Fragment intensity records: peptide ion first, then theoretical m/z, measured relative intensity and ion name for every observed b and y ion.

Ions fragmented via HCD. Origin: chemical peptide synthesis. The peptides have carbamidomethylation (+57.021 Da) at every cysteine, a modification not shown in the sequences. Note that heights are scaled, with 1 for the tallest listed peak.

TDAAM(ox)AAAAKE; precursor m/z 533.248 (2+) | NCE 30
148.060 : 0.100 <y(1)>
217.082 : 1.000 <b(2)>
276.155 : 0.300 <y(2)>
288.119 : 0.530 <b(3)>
347.193 : 0.230 <y(3)>
354.173 : 0.090 <y(7)++>
359.156 : 0.170 <b(4)>
389.692 : 0.120 <y(8)++>
418.230 : 0.190 <y(4)>
425.210 : 0.110 <y(9)++>
489.267 : 0.260 <y(5)>
560.304 : 0.410 <y(6)>
577.229 : 0.080 <b(6)>
648.266 : 0.090 <b(7)>
707.339 : 0.400 <y(7)>
719.303 : 0.090 <b(8)>
778.376 : 0.400 <y(8)>
849.413 : 0.570 <y(9)>
964.440 : 0.120 <y(10)>

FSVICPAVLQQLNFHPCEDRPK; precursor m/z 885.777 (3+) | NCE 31
147.113 : 0.020 <y(1)>
235.108 : 0.180 <b(2)>
244.166 : 0.020 <y(2)>
258.150 : 0.020 <y(4)++>
334.176 : 0.220 <b(3)>
400.267 : 0.190 <y(3)>
447.260 : 0.120 <b(4)>
451.213 : 0.030 <y(7)++>
515.294 : 0.070 <y(4)>
519.743 : 0.020 <y(8)++>
607.291 : 0.030 <b(5)>
644.336 : 0.040 <y(5)>
650.299 : 0.020 <y(10)++>
706.841 : 0.040 <y(11)++>
770.870 : 0.060 <y(12)++>
804.367 : 0.030 <y(6)>
834.899 : 0.080 <y(13)++>
891.441 : 0.310 <y(14)++>
901.420 : 0.670 <y(7)>
940.975 : 0.160 <y(15)++>
976.494 : 0.100 <y(16)++>
1025.020 : 1.000 <y(17)++>
1038.479 : 0.220 <y(8)>
1105.036 : 0.440 <y(18)++>
1161.578 : 0.160 <y(19)++>
1185.547 : 0.080 <y(9)>
1211.112 : 0.020 <y(20)++>
1299.590 : 0.150 <y(10)>
1412.674 : 0.110 <y(11)>
1540.733 : 0.070 <y(12)>
1668.791 : 0.070 <y(13)>
1781.875 : 0.050 <y(14)>

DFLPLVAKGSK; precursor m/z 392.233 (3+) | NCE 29
147.113 : 0.060 <y(1)>
234.145 : 0.020 <y(2)>
263.103 : 0.270 <b(2)>
291.166 : 0.140 <y(3)>
295.187 : 0.010 <y(6)++>
351.729 : 0.040 <y(7)++>
376.187 : 0.020 <b(3)>
400.255 : 1.000 <y(8)++>
419.261 : 0.100 <y(4)>
456.797 : 0.110 <y(9)++>
490.298 : 0.270 <y(5)>
589.367 : 0.640 <y(6)>
702.451 : 0.420 <y(7)>
799.504 : 0.150 <y(8)>

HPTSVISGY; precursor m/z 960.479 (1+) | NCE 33
182.081 : 0.020 <y(1)>
235.119 : 1.000 <b(2)>
239.103 : 0.020 <y(2)>
326.135 : 0.050 <y(3)>
336.167 : 0.040 <b(3)>
423.199 : 0.040 <b(4)>
439.219 : 0.050 <y(4)>
522.267 : 0.100 <b(5)>
635.351 : 0.100 <b(6)>
722.383 : 0.030 <b(7)>
726.367 : 0.010 <y(7)>
779.405 : 0.030 <b(8)>
823.420 : 0.080 <y(8)>